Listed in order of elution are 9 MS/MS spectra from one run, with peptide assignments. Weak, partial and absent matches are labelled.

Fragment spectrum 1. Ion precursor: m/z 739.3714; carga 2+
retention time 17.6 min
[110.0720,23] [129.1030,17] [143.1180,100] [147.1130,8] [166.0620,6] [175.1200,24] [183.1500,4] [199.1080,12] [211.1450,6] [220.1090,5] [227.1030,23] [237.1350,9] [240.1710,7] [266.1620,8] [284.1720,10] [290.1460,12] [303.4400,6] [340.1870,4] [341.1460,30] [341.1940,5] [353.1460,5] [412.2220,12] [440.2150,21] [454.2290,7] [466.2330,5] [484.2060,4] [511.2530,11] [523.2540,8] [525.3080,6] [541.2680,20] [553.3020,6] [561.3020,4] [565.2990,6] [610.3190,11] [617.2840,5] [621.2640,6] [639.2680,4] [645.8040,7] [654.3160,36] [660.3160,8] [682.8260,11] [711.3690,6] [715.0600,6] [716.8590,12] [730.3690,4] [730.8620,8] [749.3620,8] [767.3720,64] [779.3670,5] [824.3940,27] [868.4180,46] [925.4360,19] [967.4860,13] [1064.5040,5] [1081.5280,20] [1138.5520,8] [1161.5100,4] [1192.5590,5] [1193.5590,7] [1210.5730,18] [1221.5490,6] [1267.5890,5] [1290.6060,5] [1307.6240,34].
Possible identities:
- [Carbamidomethyl]-LPENVTPEEQHK | medium
Peaks accounted for:
- y(1), 147.1130
- y(2), 284.1720
- y(4), 541.2680
- y(6), 767.3720
- y(7), 868.4180
- y(8), 967.4860
- y(9), 1081.5280
- y(10), 1210.5730
- y(11), 1307.6240
- y(11)++, 654.3160
- b(4), 511.2530
- b(5), 610.3190
- b(6), 711.3690
- y(1)-H2O, 129.1030
- y(2)-H2O, 266.1620
- y(6)-H2O, 749.3620
- y(9)-NH3, 1064.5040
- y(10)-H2O, 1192.5590
- y(11)-NH3, 1290.6060
- y(11)-NH3++, 645.8040
- a(1), 143.1180
- a(2), 240.1710
- p-H2O++, 730.3690
- p-NH3++, 730.8620
- internal TP, 199.1080
- internal PE, 227.1030
- internal PEN, 341.1460
- internal NVTP, 412.2220
- internal PENV, 440.2150
- internal PEEQ, 484.2060
- internal PEEQH, 621.2640
- imm(H), 110.0720
- y(10)-H2O 13C, 1193.5590

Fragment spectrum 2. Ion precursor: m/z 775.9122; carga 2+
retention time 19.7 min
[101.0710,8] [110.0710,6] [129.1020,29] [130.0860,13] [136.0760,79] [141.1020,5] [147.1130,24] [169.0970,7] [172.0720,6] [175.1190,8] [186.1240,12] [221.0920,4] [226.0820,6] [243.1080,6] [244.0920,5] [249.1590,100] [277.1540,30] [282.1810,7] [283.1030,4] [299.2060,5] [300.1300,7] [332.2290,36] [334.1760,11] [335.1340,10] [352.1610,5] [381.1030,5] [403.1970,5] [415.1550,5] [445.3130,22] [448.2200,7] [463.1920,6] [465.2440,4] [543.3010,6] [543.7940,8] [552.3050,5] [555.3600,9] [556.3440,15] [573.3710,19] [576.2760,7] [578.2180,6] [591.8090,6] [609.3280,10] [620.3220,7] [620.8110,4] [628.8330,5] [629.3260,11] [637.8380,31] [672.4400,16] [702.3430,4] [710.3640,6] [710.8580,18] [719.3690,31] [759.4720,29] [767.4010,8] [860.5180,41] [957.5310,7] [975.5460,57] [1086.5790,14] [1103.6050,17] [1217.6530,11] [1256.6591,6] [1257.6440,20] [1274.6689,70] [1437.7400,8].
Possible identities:
- IYGNQDTSVQLK[Carbamidomethyl]K | fairly high
Precursor error: -0.1 ppm
Peaks accounted for:
- y(1), 147.1130
- y(2), 332.2290
- y(3), 445.3130
- y(4), 573.3710
- y(5), 672.4400
- y(6), 759.4720
- y(7), 860.5180
- y(8), 975.5460
- y(9), 1103.6050
- y(9)++, 552.3050
- y(10), 1217.6530
- y(10)++, 609.3280
- y(11), 1274.6689
- y(11)++, 637.8380
- y(12), 1437.7400
- y(12)++, 719.3690
- b(2), 277.1540
- b(3), 334.1760
- b(4), 448.2200
- b(5), 576.2760
- y(1)-H2O, 129.1020
- y(1)-NH3, 130.0860
- y(4)-H2O, 555.3600
- y(4)-NH3, 556.3440
- y(8)-H2O, 957.5310
- y(9)-NH3, 1086.5790
- y(9)-H2O++, 543.3010
- y(9)-NH3++, 543.7940
- y(11)-H2O, 1256.6591
- y(11)-NH3, 1257.6440
- y(11)-H2O++, 628.8330
- y(11)-NH3++, 629.3260
- y(12)-H2O++, 710.3640
- y(12)-NH3++, 710.8580
- a(2), 249.1590
- p-NH3++, 767.4010
- internal GN, 172.0720
- internal YG, 221.0920
- internal NQ, 243.1080
- internal QD, 244.0920
- internal LK[Carbamidomethyl], 299.2060
- internal GNQ, 300.1300
- internal YGN, 335.1340
- internal GNQD, 415.1550
- internal YGNQ, 463.1920
- imm(Q), 101.0710
- imm(Y), 136.0760

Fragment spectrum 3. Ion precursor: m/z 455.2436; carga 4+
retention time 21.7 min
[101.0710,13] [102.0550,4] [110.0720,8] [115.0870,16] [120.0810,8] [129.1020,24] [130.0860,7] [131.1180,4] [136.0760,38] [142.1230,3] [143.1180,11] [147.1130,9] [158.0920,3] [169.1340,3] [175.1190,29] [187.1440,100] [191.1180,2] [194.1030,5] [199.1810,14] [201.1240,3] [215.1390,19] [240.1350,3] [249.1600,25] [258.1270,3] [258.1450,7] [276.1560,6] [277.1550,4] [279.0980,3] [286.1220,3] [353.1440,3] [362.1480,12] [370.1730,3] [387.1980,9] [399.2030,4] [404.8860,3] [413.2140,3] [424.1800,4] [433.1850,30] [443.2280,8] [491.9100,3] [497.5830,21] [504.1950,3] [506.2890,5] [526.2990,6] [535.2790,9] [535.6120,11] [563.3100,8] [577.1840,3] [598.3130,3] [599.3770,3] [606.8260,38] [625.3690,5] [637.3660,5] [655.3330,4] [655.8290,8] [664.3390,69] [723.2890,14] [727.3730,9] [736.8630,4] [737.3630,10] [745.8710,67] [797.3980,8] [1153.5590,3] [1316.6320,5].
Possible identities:
- TLIYN[Deamidated]SNKRPSGVPDR | high
Precursor error: +1.2 ppm
Peaks accounted for:
- y(1), 175.1190
- y(3), 387.1980
- y(3)++, 194.1030
- y(7), 727.3730
- y(9)++, 506.2890
- y(10)++, 563.3100
- y(11)++, 606.8260
- y(11)+++, 404.8860
- y(12)++, 664.3390
- y(12)+++, 443.2280
- y(13)++, 745.8710
- y(13)+++, 497.5830
- y(14)+++, 535.2790
- b(2), 215.1390
- y(1)-NH3, 158.0920
- y(3)-NH3, 370.1730
- y(11)-NH3++, 598.3130
- y(12)-H2O++, 655.3330
- y(12)-NH3++, 655.8290
- y(13)-H2O++, 736.8630
- y(13)-NH3++, 737.3630
- a(2), 187.1440
- internal IY-CO, 249.1600
- internal IY, 277.1550
- internal YN[Deamidated], 279.0980
- imm(Y), 136.0760
- y(14)+++ 13C, 535.6120

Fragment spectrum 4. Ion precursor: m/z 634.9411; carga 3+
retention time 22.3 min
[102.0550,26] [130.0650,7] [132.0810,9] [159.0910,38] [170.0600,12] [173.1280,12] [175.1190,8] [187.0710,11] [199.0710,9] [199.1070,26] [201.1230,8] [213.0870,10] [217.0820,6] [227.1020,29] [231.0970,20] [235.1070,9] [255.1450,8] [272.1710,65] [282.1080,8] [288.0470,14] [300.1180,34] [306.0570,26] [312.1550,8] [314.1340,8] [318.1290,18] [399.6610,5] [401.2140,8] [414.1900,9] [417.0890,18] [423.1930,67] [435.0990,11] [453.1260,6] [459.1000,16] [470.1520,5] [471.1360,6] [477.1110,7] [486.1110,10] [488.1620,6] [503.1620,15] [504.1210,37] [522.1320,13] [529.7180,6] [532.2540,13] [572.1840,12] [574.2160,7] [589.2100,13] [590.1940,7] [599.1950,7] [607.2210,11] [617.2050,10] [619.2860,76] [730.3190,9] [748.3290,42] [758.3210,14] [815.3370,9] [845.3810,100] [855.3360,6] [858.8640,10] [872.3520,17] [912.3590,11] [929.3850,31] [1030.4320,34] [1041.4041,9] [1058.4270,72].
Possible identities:
- WGQRDDGGGEPESMEPR | high
Precursor error: +2.7 ppm
Peaks accounted for:
- y(1), 175.1190
- y(2), 272.1710
- y(3), 401.2140
- y(4), 532.2540
- y(5), 619.2860
- y(6), 748.3290
- y(7), 845.3810
- y(7)++, 423.1930
- y(16)++, 858.8640
- b(6), 758.3210
- b(7), 815.3370
- b(9), 929.3850
- b(10), 1058.4270
- b(10)++, 529.7180
- y(2)-NH3, 255.1450
- y(6)-H2O, 730.3190
- y(7)-H2O++, 414.1900
- b(7)-NH3++, 399.6610
- b(8)-NH3, 855.3360
- b(9)-NH3, 912.3590
- b(10)-NH3, 1041.4041
- a(10), 1030.4320
- internal GE, 187.0710
- internal ES-H2O, 199.0710
- internal EP-CO, 199.1070
- internal ES, 217.0820
- internal EP, 227.1020
- internal PES, 314.1340
- internal PESME, 574.2160
- imm(E), 102.0550
- imm(W), 159.0910

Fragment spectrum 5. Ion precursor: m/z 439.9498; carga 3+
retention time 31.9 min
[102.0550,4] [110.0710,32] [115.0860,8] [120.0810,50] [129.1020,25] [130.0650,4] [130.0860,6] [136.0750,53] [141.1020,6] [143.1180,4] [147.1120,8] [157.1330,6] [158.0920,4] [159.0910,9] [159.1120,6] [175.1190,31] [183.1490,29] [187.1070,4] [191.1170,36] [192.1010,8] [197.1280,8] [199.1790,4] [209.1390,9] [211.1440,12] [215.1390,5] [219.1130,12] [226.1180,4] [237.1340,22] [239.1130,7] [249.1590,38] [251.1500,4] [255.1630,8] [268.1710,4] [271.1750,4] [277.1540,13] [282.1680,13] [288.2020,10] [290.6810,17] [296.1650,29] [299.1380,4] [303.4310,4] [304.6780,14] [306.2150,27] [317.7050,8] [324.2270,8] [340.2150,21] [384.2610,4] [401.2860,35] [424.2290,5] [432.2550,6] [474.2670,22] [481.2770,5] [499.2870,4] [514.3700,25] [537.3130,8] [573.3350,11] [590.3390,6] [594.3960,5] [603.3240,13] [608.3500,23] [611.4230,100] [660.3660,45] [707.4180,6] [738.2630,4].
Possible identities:
- HTK[Carbamidomethyl]LAVPIILR | medium
Peaks accounted for:
- y(1), 175.1190
- y(2), 288.2020
- y(3), 401.2860
- y(4), 514.3700
- y(5), 611.4230
- y(5)++, 306.2150
- b(2), 239.1130
- b(3), 424.2290
- b(4), 537.3130
- b(5), 608.3500
- b(5)++, 304.6780
- b(6), 707.4180
- y(1)-NH3, 158.0920
- y(2)-NH3, 271.1750
- y(3)-NH3, 384.2610
- y(5)-NH3, 594.3960
- b(5)-H2O, 590.3390
- b(5)-NH3++, 296.1650
- internal PII, 324.2270
- imm(H), 110.0710

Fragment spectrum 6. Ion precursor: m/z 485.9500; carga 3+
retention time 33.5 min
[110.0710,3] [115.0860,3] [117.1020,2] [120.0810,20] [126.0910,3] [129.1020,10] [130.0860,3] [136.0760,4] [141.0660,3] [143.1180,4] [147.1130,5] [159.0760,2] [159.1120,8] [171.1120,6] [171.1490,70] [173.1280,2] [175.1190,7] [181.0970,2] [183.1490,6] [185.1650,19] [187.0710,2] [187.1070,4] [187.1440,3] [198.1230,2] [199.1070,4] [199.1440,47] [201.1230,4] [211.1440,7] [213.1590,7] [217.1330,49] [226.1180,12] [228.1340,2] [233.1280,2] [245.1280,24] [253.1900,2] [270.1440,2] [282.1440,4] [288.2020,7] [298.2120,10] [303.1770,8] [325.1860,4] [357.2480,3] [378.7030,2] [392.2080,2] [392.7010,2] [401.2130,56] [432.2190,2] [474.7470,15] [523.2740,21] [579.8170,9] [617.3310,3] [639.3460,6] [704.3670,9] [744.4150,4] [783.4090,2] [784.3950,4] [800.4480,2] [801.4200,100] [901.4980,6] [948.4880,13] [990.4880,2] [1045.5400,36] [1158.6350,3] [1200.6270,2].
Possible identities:
- VVVLPFPSK[Carbamidomethyl]EQR | medium
Peaks accounted for:
- y(1), 175.1190
- y(2), 303.1770
- y(3), 432.2190
- y(4), 617.3310
- y(5), 704.3670
- y(6), 801.4200
- y(6)++, 401.2130
- y(7), 948.4880
- y(7)++, 474.7470
- y(8), 1045.5400
- y(8)++, 523.2740
- y(9), 1158.6350
- y(9)++, 579.8170
- b(2), 199.1440
- b(3), 298.2120
- y(6)-H2O, 783.4090
- y(6)-NH3, 784.3950
- y(6)-H2O++, 392.2080
- y(6)-NH3++, 392.7010
- a(2), 171.1490
- internal LP-CO, 183.1490
- internal VL-CO, 185.1650
- internal LP, 211.1440
- internal VL, 213.1590
- internal PF-CO, 217.1330
- internal PF, 245.1280
- imm(F), 120.0810

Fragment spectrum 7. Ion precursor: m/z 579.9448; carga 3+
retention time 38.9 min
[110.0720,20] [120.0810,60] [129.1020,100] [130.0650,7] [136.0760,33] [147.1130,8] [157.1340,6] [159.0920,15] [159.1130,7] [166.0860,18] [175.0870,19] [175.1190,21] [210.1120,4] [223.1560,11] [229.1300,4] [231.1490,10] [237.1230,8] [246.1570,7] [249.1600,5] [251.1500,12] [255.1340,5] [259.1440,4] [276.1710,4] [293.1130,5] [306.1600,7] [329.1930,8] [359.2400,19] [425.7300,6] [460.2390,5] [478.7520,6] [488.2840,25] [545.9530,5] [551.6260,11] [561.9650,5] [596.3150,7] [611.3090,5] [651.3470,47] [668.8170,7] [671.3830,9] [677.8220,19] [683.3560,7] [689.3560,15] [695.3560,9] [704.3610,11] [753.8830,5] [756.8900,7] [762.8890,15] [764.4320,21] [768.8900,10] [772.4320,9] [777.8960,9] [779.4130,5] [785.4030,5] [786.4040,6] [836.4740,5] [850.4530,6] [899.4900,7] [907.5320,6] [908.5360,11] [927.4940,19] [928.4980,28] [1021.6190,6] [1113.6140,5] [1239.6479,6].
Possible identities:
- RVDGHTLASSNTDFAF | medium
Peaks accounted for:
- y(1), 166.0860
- y(2), 237.1230
- b(7), 779.4130
- b(8), 850.4530
- b(8)++, 425.7300
- b(13)++, 677.8220
- b(2)-NH3++, 120.0810
- b(9)-H2O++, 460.2390
- b(13)-H2O++, 668.8170
- imm(H), 110.0720

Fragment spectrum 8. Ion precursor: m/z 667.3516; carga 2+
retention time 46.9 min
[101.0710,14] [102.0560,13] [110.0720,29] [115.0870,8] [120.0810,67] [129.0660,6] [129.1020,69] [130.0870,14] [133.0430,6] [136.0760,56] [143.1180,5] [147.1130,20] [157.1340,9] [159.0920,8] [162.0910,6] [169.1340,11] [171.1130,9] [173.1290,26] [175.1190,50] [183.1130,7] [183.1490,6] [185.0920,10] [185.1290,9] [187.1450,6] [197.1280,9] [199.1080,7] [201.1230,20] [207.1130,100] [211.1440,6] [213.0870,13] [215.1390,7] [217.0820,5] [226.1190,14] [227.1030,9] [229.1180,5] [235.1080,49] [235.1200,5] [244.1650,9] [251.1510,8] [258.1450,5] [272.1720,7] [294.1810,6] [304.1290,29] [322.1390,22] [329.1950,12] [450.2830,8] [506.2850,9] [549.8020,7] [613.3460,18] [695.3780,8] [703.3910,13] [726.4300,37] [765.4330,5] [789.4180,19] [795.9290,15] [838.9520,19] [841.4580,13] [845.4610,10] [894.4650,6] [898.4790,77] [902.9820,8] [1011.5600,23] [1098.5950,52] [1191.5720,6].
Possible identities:
- SFSLGDIYFKR selected as M+1 | high
Peaks accounted for:
- y(1), 175.1190
- y(3), 450.2830
- y(4), 613.3460
- y(5), 726.4300
- y(6), 841.4580
- y(7), 898.4790
- y(8), 1011.5600
- y(8)++, 506.2850
- y(9), 1098.5950
- y(9)++, 549.8020
- b(2), 235.1080
- b(3), 322.1390
- b(3)-H2O, 304.1290
- a(2), 207.1130
- internal LG-CO, 143.1180
- internal LG, 171.1130
- internal SL-CO, 173.1290
- internal SL-H2O, 183.1130
- internal SL, 201.1230
- internal DI, 229.1180
- internal SLG, 258.1450
- imm(F), 120.0810
- imm(Y), 136.0760

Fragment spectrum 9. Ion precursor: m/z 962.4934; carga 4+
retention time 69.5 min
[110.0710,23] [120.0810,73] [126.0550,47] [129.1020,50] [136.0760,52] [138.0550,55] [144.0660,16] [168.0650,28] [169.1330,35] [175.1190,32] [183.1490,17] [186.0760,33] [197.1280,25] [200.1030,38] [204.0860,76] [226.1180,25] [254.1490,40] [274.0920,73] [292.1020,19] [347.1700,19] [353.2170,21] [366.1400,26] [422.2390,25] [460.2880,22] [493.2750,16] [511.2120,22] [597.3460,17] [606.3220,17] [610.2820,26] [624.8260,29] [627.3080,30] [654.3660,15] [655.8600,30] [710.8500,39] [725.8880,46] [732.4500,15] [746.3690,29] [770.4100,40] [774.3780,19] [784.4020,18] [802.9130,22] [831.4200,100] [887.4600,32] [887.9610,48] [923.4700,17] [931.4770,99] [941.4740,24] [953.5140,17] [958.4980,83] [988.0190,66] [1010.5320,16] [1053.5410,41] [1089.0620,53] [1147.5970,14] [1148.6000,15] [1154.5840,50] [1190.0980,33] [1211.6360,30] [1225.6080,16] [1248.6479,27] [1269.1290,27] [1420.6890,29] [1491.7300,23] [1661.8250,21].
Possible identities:
- VGAADNVFLAPVGVSAAMAMLSLGLAGDTH[Carbamidomethyl]QEVHTALR | low
- VGAADNVFLAPVGVSAAMAMLSLGLAGDTHQEVH[Carbamidomethyl]TALR | very low
- VGAADNVFLAPVGVSAAMAMLSLGLAGDTHQE[Carbamidomethyl]VHTALR | very low
The peaks do not settle the modification site.
Peaks accounted for (top candidate):
- y(1), 175.1190
- y(4), 460.2880
- y(5), 597.3460
- y(8), 953.5140
- y(9), 1147.5970
- y(10), 1248.6479
- y(10)++, 624.8260
- y(12), 1420.6890
- y(12)++, 710.8500
- y(13), 1491.7300
- y(13)++, 746.3690
- y(14)++, 802.9130
- y(15), 1661.8250
- y(15)++, 831.4200
- y(16)++, 887.9610
- y(17)++, 931.4770
- y(18)++, 988.0190
- y(19)++, 1053.5410
- y(20)++, 1089.0620
- y(21)++, 1154.5840
- y(22)++, 1190.0980
- y(23)++, 1225.6080
- y(24)++, 1269.1290
- y(36)++++, 923.4700
- b(7), 627.3080
- b(8), 774.3780
- b(9), 887.4600
- b(10), 958.4980
- b(13), 1211.6360
- b(6)-NH3, 511.2120
- b(7)-NH3, 610.2820
- b(10)-NH3, 941.4740
- a(2), 129.1020
- internal PV-CO, 169.1330
- internal PV, 197.1280
- internal GAA, 200.1030
- internal PVG, 254.1490
- internal PVGV, 353.2170
- imm(H), 110.0710
- imm(F), 120.0810
- y(9) 13C, 1148.6000

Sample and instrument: The protein sample was treated with trypsin for digestion. The peptides were measured on Q Exactive HF-X.